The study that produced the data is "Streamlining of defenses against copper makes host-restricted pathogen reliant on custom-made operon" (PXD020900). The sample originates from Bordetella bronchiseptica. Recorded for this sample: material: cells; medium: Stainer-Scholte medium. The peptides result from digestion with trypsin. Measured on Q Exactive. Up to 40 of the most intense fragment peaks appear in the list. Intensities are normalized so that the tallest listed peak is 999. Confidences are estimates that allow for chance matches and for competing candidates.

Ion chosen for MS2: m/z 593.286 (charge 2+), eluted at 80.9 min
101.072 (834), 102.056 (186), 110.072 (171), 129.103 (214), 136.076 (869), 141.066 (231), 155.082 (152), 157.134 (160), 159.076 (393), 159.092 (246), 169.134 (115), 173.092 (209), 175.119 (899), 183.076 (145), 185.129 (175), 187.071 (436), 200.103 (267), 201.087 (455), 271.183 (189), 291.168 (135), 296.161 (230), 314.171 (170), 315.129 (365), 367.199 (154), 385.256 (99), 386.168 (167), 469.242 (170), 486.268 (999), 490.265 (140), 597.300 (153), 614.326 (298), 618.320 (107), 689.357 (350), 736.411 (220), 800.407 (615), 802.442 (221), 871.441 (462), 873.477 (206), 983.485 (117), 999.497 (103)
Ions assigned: 175.119 -> y1, 486.268 -> y4, 614.326 -> y5, 800.407 -> y6, 871.441 -> y7, 999.497 -> y8, 187.071 -> b2, 315.129 -> b3, 386.168 -> b4, 469.242 -> y4-NH3, 597.300 -> y5-NH3, 159.076 -> a2, 200.103 -> QA internal, 101.072 -> imm Q, 102.056 -> imm E, 159.092 -> imm W
ID: GEQAWQPVDR (99%)
Modified residues: none; Elemental formula: C51H76N16O17; Backbone bonds with an ion: 6 of 9; Source protein: Dihydroxy-acid dehydratase 1 (ilvD1, Q7WQA2); Location: 579-588; Protein's organism: Bordetella bronchiseptica
Probable co-eluting peptide: EALALAQAQSGK (2+), giving 201.087 -> b2, 291.168 -> y3, 314.171 -> b3, 490.265 -> y5, 618.320 -> y6, 689.357 -> y7, 802.442 -> y8, 873.477 -> y9